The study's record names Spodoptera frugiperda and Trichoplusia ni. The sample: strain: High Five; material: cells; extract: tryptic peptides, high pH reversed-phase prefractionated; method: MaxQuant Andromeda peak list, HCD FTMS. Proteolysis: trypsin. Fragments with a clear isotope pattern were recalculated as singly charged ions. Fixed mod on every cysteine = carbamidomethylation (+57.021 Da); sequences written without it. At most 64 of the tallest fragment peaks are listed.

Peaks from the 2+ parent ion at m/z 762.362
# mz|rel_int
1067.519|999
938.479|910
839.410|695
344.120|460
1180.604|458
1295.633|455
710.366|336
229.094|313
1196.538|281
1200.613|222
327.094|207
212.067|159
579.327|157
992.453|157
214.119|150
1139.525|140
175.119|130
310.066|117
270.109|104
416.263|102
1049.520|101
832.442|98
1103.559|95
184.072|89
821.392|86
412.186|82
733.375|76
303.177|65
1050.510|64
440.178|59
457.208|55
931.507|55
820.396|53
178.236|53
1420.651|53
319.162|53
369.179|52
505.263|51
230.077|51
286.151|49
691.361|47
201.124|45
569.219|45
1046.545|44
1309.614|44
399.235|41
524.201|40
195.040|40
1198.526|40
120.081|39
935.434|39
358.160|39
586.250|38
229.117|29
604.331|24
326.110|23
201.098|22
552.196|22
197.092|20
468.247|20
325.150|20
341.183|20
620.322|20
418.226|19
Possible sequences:
  NNDLEVEMYIQR (very strong, 99%)
Modifications: none
Elemental formula: C64H102N18O23S
Theoretical neutral mass: 1522.7086 Da
Bonds covered: 10 of 11
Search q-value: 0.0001
Protein: N-alpha-acetyltransferase 40 (LOC113498728, A0A7E5W2C7)
Residues: 54-65
Species: Trichoplusia ni
Observed mass: 1522.709 Da
Fragment annotation: 175.119: y1, 201.098: a2, 201.124: int(DL-CO), 212.067: b2-NH3, 229.094: b2, 229.117: int(DL), 230.077: int(ND), 286.151: y2-NH3, 303.177: y2, 326.110: b3-H2O, 327.094: b3-NH3, 344.120: b3, 358.160: int(DLE), 399.235: y3-NH3, 416.263: y3, 440.178: b4-NH3, 457.208: b4, 569.219: b5-NH3, 579.327: y4, 586.250: b5, 710.366: y5, 821.392: y6-H2O, 839.410: y6, 938.479: y7, 1049.520: y8-H2O, 1067.519: y8, 1180.604: y9, 1295.633: y10